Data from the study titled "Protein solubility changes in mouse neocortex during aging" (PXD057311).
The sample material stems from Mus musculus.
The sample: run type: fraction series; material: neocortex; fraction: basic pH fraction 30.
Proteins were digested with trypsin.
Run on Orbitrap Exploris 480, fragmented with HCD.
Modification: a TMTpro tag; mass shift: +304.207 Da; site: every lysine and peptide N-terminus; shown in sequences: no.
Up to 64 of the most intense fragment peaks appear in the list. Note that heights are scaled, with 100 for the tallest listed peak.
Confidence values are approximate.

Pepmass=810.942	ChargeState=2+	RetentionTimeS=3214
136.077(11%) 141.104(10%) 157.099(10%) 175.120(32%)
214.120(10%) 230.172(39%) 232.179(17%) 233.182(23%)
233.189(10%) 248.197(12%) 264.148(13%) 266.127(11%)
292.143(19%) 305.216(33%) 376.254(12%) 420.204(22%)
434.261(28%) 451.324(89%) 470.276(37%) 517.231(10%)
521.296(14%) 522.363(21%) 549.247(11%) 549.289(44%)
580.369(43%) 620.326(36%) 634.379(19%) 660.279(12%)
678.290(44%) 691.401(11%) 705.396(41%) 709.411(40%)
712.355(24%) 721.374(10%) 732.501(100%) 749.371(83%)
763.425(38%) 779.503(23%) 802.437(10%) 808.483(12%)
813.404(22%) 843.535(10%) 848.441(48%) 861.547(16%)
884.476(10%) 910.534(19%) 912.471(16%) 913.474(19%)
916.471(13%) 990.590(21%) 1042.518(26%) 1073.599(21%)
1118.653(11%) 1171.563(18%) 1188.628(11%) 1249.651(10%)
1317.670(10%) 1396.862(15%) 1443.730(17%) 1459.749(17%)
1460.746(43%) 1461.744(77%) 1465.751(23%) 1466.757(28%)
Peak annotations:
| m/z | ion |
|---|---|
| 451.324 | y1 +K |
| 580.369 | y2 +E |
| 709.411 | y3 +E |
| 808.483 | y4 +V |
| 434.261 | b1 +E |
| 549.289 | b2 +D |
| 712.355 | b3 +Y |
| 813.404 | b4 +T |
| 912.471 | b5 +V |
| 691.401 | y3-H2O |
| 521.296 | a2 |
| 884.476 | a5 |
| 802.437 | p-NH3^2 |
| 136.077 | imm Y |
| 305.216 | intact tag |
Proposed peptide: EDYTVEEK (0.99)
Elemental formula: C59[13C]14H115N11[15N]4O25
Explained intensity: 25%
Backbone bonds with an ion: 7 of 7
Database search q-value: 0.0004
Protein match: E3 ubiquitin-protein ligase RNF115 (Rnf115, Q9D0C1)
Precursor neutral mass: 1619.869 Da